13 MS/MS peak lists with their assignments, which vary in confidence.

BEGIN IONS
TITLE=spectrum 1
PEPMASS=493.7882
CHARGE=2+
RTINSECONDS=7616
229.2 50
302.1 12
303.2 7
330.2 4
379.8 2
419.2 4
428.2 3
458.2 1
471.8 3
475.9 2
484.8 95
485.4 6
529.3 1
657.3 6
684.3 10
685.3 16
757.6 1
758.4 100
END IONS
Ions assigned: b5 (758.4); prec-H2O++ (484.8); y2 (229.2); b4 (657.3); y3 (330.2); b3 (529.3)
Interpretation: [+229.1629]-VAEQTPL (strong)
Monoisotopic mass: 985.5647 Da; Bond coverage: 3 of 6; Precursor neutral mass: 985.562 Da; Stretches of unproven order: V1-E3, P6-L7

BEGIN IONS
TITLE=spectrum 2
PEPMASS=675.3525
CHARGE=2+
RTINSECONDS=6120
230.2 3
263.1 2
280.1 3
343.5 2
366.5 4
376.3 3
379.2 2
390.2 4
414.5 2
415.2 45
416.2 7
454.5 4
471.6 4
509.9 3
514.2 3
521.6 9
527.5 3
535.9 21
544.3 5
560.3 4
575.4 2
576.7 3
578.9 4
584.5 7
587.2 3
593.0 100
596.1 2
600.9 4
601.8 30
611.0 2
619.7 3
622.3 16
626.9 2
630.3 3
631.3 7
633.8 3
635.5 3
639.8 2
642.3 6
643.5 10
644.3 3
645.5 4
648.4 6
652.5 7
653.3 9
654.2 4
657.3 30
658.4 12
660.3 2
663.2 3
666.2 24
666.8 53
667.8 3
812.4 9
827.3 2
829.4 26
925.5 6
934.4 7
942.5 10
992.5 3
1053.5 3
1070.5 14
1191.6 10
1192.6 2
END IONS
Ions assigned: b8++ (593.0); b5++ (415.2); b5 (829.4); prec-H2O++ (666.2); b7++ (535.9); b7 (1070.5); b6 (942.5); b3 (643.5); b5-NH3 (812.4); b6-NH3 (925.5); y3-H2O (390.2); y2 (280.1); y8 (992.5); b7-NH3 (1053.5); b3 13C (644.3); y2-NH3 (263.1)
Interpretation: [+229.1629]-QREADIQNF (very strong)
Monoisotopic mass: 1348.6938 Da; Bond coverage: 6 of 8; Precursor neutral mass: 1348.690 Da; Stretches of unproven order: R2-E3, A4-D5

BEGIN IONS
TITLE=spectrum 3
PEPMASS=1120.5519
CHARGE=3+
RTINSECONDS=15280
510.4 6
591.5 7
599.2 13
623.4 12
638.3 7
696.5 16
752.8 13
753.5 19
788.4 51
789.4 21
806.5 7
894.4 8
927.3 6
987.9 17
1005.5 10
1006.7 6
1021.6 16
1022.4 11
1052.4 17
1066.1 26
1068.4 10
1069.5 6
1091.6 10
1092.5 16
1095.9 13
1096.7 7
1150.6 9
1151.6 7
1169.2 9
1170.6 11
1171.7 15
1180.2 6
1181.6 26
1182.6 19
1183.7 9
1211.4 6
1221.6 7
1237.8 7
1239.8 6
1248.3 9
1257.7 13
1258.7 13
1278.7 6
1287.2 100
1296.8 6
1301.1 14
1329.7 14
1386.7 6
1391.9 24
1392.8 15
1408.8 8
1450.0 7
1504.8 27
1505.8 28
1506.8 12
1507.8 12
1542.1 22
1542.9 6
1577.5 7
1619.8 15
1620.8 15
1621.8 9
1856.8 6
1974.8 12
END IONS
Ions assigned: y7 (788.4); b11 13C (1505.8); b11 (1504.8); b8 (1181.6); b23++ (1391.9); y7 13C (789.4); b8 13C (1182.6); b16++ (1052.4); b15++ (987.9); b7 (1021.6); b10++ (696.5); b12 (1619.8); b12 13C (1620.8); b17++ (1095.9); y12 (1257.7); y12 13C (1258.7); b7 13C (1022.4); y11 (1170.6); b14++ (894.4); b3 (638.3); b5 (806.5); y13 (1386.7); b9 (1278.7); y12-H2O (1239.8)
Interpretation: [+229.1629]-FC[+57.0215]TPASQC[+57.0215]PIIDPAWESPEGVPIEGIIF (strong)
Monoisotopic mass: 3358.6457 Da; Bond coverage: 14 of 27; Source protein: Phosphoenolpyruvate carboxykinase, cytosolic [GTP] (Pck1, P07379); Taxon: Rattus norvegicus; Precursor neutral mass: 3358.634 Da; Stretches of unproven order: F1-T3, P4-A5, S6-Q7, P13-A14, P18-V21, P22-I23, E24-F28

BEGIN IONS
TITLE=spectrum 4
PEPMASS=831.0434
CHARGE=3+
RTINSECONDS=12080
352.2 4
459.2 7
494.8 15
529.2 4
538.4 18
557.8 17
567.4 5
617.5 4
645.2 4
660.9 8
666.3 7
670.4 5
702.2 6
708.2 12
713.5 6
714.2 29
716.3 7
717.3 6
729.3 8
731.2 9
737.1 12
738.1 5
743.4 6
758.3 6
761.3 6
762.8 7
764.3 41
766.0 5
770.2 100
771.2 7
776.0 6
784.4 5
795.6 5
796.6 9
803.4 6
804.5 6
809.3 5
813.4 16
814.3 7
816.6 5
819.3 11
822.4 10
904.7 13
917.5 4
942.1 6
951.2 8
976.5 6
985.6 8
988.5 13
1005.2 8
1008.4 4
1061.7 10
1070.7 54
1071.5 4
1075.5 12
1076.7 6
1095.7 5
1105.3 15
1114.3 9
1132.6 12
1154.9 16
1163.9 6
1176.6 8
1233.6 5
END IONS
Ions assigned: b21++ (1070.7); b10++ (538.4); y8 (813.4); b9++ (494.8); b22-H2O++ (1105.3); b9 (988.5); b17-H2O++ (904.7); b10 (1075.5); b11 (1132.6); b21-H2O++ (1061.7); b22++ (1114.3); b15++ (796.6); b19++ (985.6); y7 (666.3); y8 13C (814.3); b5 (716.3); b6 (803.4); b18++ (942.1); b10 13C (1076.7); b4 (645.2); y3 (352.2); b8 (917.5)
Interpretation: [+229.1629]-QEGTASGGASGPC[+57.0215]DSSFGSGISVF (strong)
Monoisotopic mass: 2490.1172 Da; Bond coverage: 14 of 23; Source protein: Protein VAC14 homolog (Vac14, Q80W92); Taxon: Rattus norvegicus; Precursor neutral mass: 2490.108 Da; Stretches of unproven order: Q1-T4, P12-S15, G20-I21, V23-F24

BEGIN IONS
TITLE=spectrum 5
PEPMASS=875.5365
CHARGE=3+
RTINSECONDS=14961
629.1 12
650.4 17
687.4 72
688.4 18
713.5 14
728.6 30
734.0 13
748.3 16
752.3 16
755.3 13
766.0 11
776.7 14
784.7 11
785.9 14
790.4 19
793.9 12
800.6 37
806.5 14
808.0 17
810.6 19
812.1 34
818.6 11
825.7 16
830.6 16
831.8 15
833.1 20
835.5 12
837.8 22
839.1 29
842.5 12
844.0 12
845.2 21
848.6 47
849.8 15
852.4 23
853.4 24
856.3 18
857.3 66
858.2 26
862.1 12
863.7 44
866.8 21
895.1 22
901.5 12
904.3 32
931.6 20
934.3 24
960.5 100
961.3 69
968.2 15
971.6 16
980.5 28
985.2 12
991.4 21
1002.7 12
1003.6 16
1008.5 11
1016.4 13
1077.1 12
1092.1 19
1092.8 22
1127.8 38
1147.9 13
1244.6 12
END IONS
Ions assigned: b17-H2O++ (960.5); y4 (687.4); b9 (1127.8); y5 (800.6); b14++ (812.1); b16-H2O++ (904.3); b6 (810.6); y4 13C (688.4); b11++ (650.4); b5 (713.5); y7 (1002.7); y6 (901.5)
Interpretation: [+229.1629]-VVTIAPGLFATPLLTTLPDK[+229.1629]V (moderate)
Precursor neutral mass: 2623.588 Da

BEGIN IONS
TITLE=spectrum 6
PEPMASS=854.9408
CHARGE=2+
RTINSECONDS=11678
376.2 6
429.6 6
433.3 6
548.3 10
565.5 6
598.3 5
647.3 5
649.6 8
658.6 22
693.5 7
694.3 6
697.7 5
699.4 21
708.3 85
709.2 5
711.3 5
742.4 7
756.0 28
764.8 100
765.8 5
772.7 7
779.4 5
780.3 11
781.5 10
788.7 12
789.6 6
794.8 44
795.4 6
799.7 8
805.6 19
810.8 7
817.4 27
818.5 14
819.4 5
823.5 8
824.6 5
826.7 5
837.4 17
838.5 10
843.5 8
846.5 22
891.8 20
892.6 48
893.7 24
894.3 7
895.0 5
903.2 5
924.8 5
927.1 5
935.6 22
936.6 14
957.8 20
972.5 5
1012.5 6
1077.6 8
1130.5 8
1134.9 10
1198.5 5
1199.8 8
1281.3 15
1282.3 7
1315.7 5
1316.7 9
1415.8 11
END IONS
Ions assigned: y8 (892.6); b5 (817.4); y8 13C (893.7); b5 13C (818.5); y3-H2O (376.2); y7 (795.4); b10 (1315.7); b3-H2O (598.3)
Interpretation: [+229.1629]-ILC[+57.0215]SNPNTGEVLY (moderate)
Precursor neutral mass: 1707.867 Da

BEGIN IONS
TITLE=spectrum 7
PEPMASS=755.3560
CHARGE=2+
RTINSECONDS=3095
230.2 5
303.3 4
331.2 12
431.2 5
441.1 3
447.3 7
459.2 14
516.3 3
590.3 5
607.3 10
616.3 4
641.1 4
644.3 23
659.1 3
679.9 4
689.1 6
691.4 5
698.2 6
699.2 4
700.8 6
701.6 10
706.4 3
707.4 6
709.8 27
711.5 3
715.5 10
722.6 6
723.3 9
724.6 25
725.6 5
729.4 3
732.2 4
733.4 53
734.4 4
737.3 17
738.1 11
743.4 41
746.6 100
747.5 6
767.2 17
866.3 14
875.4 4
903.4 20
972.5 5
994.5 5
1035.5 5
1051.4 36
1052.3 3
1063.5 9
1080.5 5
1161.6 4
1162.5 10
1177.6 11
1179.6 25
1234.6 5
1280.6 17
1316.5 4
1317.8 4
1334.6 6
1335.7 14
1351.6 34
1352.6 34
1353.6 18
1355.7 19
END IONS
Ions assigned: prec-H2O++ (746.6); b5 (743.4); y9 (1051.4); y10 (1179.6); b4 (644.3); b6 (903.4); y6 (767.2); b2 (459.2); b10 (1335.7); y7 (866.3); b1 (331.2); b8 (1177.6); y5 (607.3); y10-NH3 (1162.5); b7 (1063.5); y4 (447.3); y8 (994.5); a7 (1035.5); b9 (1234.6); a2 (431.2); a4 (616.3); y10-H2O (1161.6); a1 (303.3); b3 (516.3); y9 13C (1052.3); b2-H2O (441.1)
Interpretation: [+229.1629]-TQGQVC[+57.0215]C[+57.0215]NGTR (very strong)
Monoisotopic mass: 1508.7027 Da; Bond coverage: 10 of 10; Source protein: 4-trimethylaminobutyraldehyde dehydrogenase (Aldh9a1, Q9JLJ3); Taxon: Rattus norvegicus; Precursor neutral mass: 1508.697 Da; Stretches of unproven order: none

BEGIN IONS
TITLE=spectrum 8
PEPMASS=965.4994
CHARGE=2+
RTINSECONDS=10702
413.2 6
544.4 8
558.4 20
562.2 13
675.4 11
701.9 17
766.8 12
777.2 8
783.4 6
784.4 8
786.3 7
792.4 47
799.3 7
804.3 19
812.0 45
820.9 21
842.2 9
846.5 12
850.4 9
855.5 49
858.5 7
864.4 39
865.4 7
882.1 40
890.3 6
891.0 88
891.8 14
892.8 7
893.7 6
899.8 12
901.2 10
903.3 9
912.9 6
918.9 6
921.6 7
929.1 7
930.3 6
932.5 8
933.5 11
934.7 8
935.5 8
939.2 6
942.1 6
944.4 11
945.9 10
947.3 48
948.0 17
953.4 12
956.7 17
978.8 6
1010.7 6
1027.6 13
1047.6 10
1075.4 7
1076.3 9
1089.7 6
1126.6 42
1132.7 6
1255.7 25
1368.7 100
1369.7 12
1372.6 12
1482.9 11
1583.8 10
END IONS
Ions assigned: b10 (1368.7); b8 (1126.6); b9 (1255.7); b3 (558.4); y8 (804.3); prec-H2O++ (956.7); y6 (562.2); b7 (1027.6); b10 13C (1369.7); y13 (1372.6); y7 (675.4); b11 (1482.9); b12 (1583.8); y9 (903.3); b5 (784.4); y6-H2O (544.4); y8-H2O (786.3); b7-NH3 (1010.7); b2-NH3 (413.2)
Interpretation: [+229.1629]-LSQPEDQVEINTGSAL (very strong)
Monoisotopic mass: 1928.9894 Da; Bond coverage: 8 of 15; Source protein: Serine protease inhibitor A3L (Serpina3l, P05544); Taxon: Rattus norvegicus; Precursor neutral mass: 1928.984 Da; Stretches of unproven order: L1-Q3, P4-E5, D6-Q7, G13-L16

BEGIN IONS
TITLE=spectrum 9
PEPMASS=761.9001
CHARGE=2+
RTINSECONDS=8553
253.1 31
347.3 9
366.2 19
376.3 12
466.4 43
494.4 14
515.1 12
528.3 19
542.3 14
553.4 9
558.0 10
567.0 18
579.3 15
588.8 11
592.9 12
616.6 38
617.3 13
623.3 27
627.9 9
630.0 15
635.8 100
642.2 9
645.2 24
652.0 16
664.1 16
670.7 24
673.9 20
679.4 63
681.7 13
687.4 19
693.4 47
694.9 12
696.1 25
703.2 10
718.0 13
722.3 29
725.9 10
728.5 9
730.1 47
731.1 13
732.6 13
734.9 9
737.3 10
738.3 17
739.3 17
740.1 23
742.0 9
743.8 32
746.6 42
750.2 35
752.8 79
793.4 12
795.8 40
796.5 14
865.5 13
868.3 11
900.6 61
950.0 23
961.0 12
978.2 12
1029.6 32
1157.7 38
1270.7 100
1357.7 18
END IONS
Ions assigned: b10 (1270.7); prec-H2O++ (752.8); b7 (900.6); b9 (1157.7); b8 (1029.6); y2 (253.1); y6 (722.3); y5 (623.3); y3 (366.2); b11 (1357.7); b3 (542.3); y4 (494.4); y7 (793.4)
Interpretation: [+229.1629]-ALQSTAVEQISM[+15.9949] (very strong)
Monoisotopic mass: 1521.7911 Da; Bond coverage: 8 of 11; Source protein: Atypical kinase COQ8A, mitochondrial (Coq8a, Q5BJQ0); Taxon: Rattus norvegicus; Precursor neutral mass: 1521.786 Da; Stretches of unproven order: A1-Q3, S4-T5

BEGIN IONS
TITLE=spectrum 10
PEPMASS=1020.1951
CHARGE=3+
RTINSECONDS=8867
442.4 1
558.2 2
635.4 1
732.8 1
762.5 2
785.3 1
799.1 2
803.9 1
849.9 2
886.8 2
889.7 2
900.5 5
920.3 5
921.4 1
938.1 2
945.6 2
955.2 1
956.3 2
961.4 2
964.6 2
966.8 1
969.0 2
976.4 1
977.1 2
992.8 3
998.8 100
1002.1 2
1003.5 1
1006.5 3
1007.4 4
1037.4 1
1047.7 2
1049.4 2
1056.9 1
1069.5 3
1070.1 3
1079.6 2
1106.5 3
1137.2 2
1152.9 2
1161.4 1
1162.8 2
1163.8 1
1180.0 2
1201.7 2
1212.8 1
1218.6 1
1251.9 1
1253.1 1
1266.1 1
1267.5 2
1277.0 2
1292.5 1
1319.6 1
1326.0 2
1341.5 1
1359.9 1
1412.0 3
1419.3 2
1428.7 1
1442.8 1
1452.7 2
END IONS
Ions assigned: y6 (920.3); b6 (900.5); b15++ (1069.5); y14++ (1006.5); y8 (1106.5); y15++ (1079.6); b7 (1047.7); b11++ (762.5); y17++ (1201.7); y6 13C (921.4)
Interpretation: [+229.1629]-LVDVEDM[+15.9949]NYQAAK[+229.1629]GEGEVC[+57.0215]VK[+229.1629] with an M+1 precursor (strong)
Monoisotopic mass: 3056.5767 Da; Bond coverage: 6 of 20; Source protein: Long-chain-fatty-acid--CoA ligase 1 (Acsl1, P18163); Taxon: Rattus norvegicus; Precursor neutral mass: 3057.563 Da (M+1 peak); Stretches of unproven order: L1-V4, E5-D6, N8-A11, A12-K13, G14-E15, G16-K21

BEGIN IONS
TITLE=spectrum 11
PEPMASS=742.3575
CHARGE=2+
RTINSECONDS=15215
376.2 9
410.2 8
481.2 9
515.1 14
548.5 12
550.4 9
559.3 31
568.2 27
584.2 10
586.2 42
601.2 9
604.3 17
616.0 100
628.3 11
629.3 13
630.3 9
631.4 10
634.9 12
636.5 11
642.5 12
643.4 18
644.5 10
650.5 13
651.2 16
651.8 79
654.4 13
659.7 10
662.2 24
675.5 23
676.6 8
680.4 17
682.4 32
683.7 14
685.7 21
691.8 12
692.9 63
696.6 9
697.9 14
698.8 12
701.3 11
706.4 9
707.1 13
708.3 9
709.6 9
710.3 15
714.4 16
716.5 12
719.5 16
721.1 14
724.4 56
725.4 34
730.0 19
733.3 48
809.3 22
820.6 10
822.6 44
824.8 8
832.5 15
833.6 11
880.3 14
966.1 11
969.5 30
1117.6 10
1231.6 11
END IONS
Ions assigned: prec-H2O++ (733.3); b5 (822.6); b6 (969.5); y5 (662.2); b4 (675.5); y6 (809.3); b3 (604.3); y7 (880.3); y4 (515.1); b8 (1231.6); b4 13C (676.6)
Interpretation: [+229.1629]-NLFAFFDM[+15.9949]AY (very strong)
Monoisotopic mass: 1482.7056 Da; Bond coverage: 5 of 9; Source protein: Aspartate aminotransferase, mitochondrial (Got2, P00507); Taxon: Rattus norvegicus; Precursor neutral mass: 1482.700 Da; Stretches of unproven order: N1-F3, D7-M8, A9-Y10

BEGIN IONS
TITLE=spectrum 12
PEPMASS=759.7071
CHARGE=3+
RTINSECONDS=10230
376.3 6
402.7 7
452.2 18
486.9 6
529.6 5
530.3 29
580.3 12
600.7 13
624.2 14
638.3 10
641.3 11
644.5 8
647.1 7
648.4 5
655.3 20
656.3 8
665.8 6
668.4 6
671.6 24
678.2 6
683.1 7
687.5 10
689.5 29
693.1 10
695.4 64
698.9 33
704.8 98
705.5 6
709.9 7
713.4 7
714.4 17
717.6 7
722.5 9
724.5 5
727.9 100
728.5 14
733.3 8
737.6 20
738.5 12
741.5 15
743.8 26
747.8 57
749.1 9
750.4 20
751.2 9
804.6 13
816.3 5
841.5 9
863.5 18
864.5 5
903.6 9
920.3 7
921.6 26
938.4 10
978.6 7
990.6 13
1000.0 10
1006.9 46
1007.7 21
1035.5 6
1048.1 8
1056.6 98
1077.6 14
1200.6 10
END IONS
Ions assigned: b17++ (1056.6); b16++ (1006.9); b14++ (921.6); y13++ (737.6); b8 (1077.6); b7 (990.6); b5 (804.6); y10++ (600.7); b4 (641.3); y6 (687.5); y10 (1200.6); b10++ (638.3); b11-H2O++ (722.5); b6 (903.6); y11++ (644.5); b15++ (978.6); y7 (816.3)
Interpretation: [+229.1629]-NTPVYVSSPTWENHNGVF (very strong)
Monoisotopic mass: 2276.1065 Da; Bond coverage: 12 of 17; Source protein: Aspartate aminotransferase, cytoplasmic (Got1, P13221); Taxon: Rattus norvegicus; Precursor neutral mass: 2276.099 Da; Stretches of unproven order: N1-V4, P9-T10, N13-H14

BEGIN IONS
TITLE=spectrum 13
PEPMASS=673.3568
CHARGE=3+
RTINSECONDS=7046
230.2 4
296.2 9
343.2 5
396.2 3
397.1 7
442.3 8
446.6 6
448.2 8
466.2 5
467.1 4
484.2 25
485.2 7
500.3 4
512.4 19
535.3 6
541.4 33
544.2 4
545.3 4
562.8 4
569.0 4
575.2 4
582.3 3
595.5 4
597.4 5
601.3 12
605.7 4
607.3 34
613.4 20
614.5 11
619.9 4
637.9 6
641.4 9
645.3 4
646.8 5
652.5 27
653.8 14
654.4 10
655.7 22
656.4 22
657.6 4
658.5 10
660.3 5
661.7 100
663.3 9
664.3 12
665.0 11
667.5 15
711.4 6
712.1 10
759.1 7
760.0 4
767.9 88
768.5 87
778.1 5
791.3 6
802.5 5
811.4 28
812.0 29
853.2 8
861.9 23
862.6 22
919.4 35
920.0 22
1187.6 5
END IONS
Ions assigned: b10++ (767.9); b13++ (919.4); b11++ (811.4); y4 (484.2); b12++ (861.9); prec-H2O+++ (667.5); b8++ (653.8); b4 (663.3); y2 (296.2); y4 13C (485.2); y3 (397.1); b5 (791.3); b9++ (711.4); y7++ (535.3); y5 (597.4); b3 (500.3)
Interpretation: [+229.1629]-AQAYQTGK[+229.1629]DISTNY (very strong)
Monoisotopic mass: 2017.0522 Da; Bond coverage: 10 of 13; Source protein: Endoplasmin (Hsp90b1, Q66HD0); Taxon: Rattus norvegicus; Precursor neutral mass: 2017.049 Da; Stretches of unproven order: A1-A3, T6-G7

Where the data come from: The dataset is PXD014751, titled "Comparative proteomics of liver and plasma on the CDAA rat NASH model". The sample was prepared from Rattus norvegicus. Liver homogenised, or plasma depleted of six abundant proteins; SDS denaturation, TCEP/iodoacetamide, acetone precipitation, trypsin/LysC digest, TMT labelling, high-pH reversed-phase fractionation into 8 fractions; nanoLC C18 75 cm, Orbitrap Fusion Lumos SPS-MS3. Sample details: strain: Han Wistar (RjHan:WI); time: 12 weeks on diet; diet: CDAA and CSAA animals mixed in one TMT plex. The digest was prepared with trypsin. Spectra were recorded on Orbitrap Fusion Lumos using CID fragmentation. Fragments were measured at unit resolution, so match them within 0.5 m/z.